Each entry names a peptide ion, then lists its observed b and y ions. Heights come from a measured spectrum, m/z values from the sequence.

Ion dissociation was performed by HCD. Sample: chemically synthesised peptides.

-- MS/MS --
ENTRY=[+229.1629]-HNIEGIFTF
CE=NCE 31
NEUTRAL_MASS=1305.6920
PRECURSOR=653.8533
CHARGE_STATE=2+
m/z;RelativeIntensity;assignment
166.086;160;y_1
267.134;340;y_2
362.203;100;b_4++
367.229;90;b_1
390.714;809;b_5++
414.202;40;y_3
447.256;120;b_6++
481.272;170;b_2
520.790;20;b_7++
571.314;10;b_8++
594.356;170;b_3
723.399;240;b_4
780.420;999;b_5
893.504;759;b_6
1040.573;180;b_7
1141.620;10;b_8

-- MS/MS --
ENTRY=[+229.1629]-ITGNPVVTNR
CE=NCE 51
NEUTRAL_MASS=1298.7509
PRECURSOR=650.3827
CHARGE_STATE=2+
m/z;RelativeIntensity;assignment
175.119;410;y_1
289.162;70;y_2
343.254;250;b_1
390.210;50;y_3
444.302;140;b_2
489.278;40;y_4
501.323;270;b_3
615.366;999;b_4
685.399;60;y_6
712.419;60;b_5
811.488;30;b_6
856.464;20;y_8
957.511;20;y_9

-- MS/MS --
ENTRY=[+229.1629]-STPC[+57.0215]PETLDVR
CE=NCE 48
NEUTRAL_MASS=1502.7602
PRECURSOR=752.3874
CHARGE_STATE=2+
m/z;RelativeIntensity;assignment
175.119;579;y_1
274.187;999;y_2
317.202;280;b_1
389.214;10;y_3
418.250;180;b_2
603.346;20;y_5
675.333;60;b_4
829.441;20;y_7

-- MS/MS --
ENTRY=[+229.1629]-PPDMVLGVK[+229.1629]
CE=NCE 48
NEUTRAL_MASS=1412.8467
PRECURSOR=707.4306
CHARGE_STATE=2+
m/z;RelativeIntensity;assignment
327.223;60;b_1
376.276;609;y_1
424.276;10;b_2
475.344;140;y_2
532.366;330;y_3
539.303;999;b_3
645.450;190;y_4
670.343;300;b_4
744.518;40;y_5
769.412;110;b_5
875.559;40;y_6
882.496;50;b_6
939.517;50;b_7
1087.638;10;y_8

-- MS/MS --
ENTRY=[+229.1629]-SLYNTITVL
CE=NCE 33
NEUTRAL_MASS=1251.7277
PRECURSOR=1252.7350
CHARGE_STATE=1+
m/z;RelativeIntensity;assignment
231.170;20;y_2
317.202;280;b_1
332.218;30;y_3
430.286;470;b_2
593.350;999;b_3
707.393;609;b_4
808.440;989;b_5
921.524;579;b_6
1022.572;529;b_7
1121.640;180;b_8

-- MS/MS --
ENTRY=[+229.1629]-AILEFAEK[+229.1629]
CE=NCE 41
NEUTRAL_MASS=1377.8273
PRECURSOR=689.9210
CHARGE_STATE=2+
m/z;RelativeIntensity;assignment
301.207;999;b_1
376.276;819;y_1
414.291;709;b_2
505.318;170;y_2
527.375;340;b_3
576.355;230;y_3
656.418;500;b_4
723.424;260;y_4
803.486;260;b_5
852.466;90;y_5
874.524;90;b_6
965.551;190;y_6
1003.566;200;b_7
1078.635;100;y_7

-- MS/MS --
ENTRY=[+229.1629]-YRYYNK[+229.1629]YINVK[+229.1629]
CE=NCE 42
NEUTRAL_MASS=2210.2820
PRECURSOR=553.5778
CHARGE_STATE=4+
m/z;RelativeIntensity;assignment
275.171;170;b_2++
376.276;999;y_1
393.234;85;b_1
449.592;85;b_6+++
475.344;372;y_2
503.947;85;b_7+++
541.641;117;b_8+++
579.656;181;b_9+++
589.387;691;y_3
611.900;53;y_6++
668.921;74;y_7++
673.885;42;b_6++
702.471;244;y_4
755.416;96;b_7++
811.958;64;b_8++
865.534;85;y_5
868.980;159;b_9++
989.504;96;b_5

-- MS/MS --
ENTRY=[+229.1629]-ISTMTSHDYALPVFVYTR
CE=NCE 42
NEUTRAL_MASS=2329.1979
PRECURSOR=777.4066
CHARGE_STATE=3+
m/z;RelativeIntensity;assignment
175.119;230;y_1
276.167;40;y_2
343.254;130;b_1
430.286;80;b_2
439.230;40;y_3
494.260;80;b_7++
531.334;180;b_3
538.298;30;y_4
551.774;999;b_8++
633.305;90;b_9++
662.374;190;b_4
668.824;80;b_10++
685.367;90;y_5
763.422;190;b_5
784.435;50;y_6
850.454;280;b_6
881.488;460;y_7
994.572;90;y_8
1065.609;90;y_9
1228.672;90;y_10
1343.699;40;y_11

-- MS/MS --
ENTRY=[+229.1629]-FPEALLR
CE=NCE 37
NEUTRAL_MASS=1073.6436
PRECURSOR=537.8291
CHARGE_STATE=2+
m/z;RelativeIntensity;assignment
175.119;669;y_1
288.203;50;y_2
349.713;20;y_6++
377.239;490;b_1
401.287;30;y_3
472.324;330;y_4
474.291;20;b_2
601.367;60;y_5
603.334;380;b_3
674.371;809;b_4
698.420;999;y_6
787.455;669;b_5
900.539;220;b_6

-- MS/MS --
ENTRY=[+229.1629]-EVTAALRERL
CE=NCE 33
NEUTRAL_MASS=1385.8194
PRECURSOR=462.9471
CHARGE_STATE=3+
m/z;RelativeIntensity;assignment
132.102;52;y_1
287.177;52;y_4++
288.203;190;y_2
343.719;52;y_5++
359.213;344;b_1
379.238;34;y_6++
414.756;52;y_7++
417.246;258;y_3
458.281;758;b_2
465.280;86;y_8++
485.798;172;b_7++
514.814;362;y_9++
550.319;276;b_8++
559.329;999;b_3
628.370;69;b_9++
630.366;655;b_4
701.403;344;b_5
814.487;34;b_6

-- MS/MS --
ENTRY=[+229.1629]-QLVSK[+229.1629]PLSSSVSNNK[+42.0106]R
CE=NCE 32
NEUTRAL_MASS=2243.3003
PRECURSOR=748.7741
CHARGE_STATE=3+
m/z;RelativeIntensity;assignment
175.119;270;y_1
358.229;529;b_1
471.313;310;b_2
507.839;999;b_5++
570.381;330;b_3
612.908;380;b_7++
656.424;340;b_8++
657.413;120;b_4
660.342;230;y_5
699.940;230;b_9++
743.456;569;b_10++
759.411;90;y_6
792.990;170;b_11++
794.454;70;y_12++
836.506;100;b_12++
837.970;330;y_13++
846.443;120;y_7
887.505;360;y_14++
893.527;130;b_13++
933.475;200;y_8
944.047;480;y_15++
950.549;120;b_14++
1020.507;260;y_9
1035.602;230;b_15++
1133.591;90;y_10
1230.644;579;y_11

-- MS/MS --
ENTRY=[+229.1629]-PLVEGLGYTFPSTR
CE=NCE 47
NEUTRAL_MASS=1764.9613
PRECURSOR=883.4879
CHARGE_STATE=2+
m/z;RelativeIntensity;assignment
175.119;699;y_1
276.167;140;y_2
327.223;120;b_1
363.199;90;y_3
436.219;10;y_7++
440.307;999;b_2
460.251;370;y_4
539.375;420;b_3
607.320;130;y_5
668.418;270;b_4
708.367;40;y_6
725.440;400;b_5
838.524;130;b_6
871.431;20;y_7
895.545;250;b_7
928.452;40;y_8
1041.536;20;y_9
1058.608;50;b_8
1098.558;90;y_10
1227.600;30;y_11
1326.669;20;y_12

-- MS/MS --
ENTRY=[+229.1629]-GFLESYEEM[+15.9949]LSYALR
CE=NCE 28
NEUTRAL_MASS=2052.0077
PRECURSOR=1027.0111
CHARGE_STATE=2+
m/z;RelativeIntensity;assignment
175.119;999;y_1
434.260;999;b_2
547.344;999;b_3
676.387;999;b_4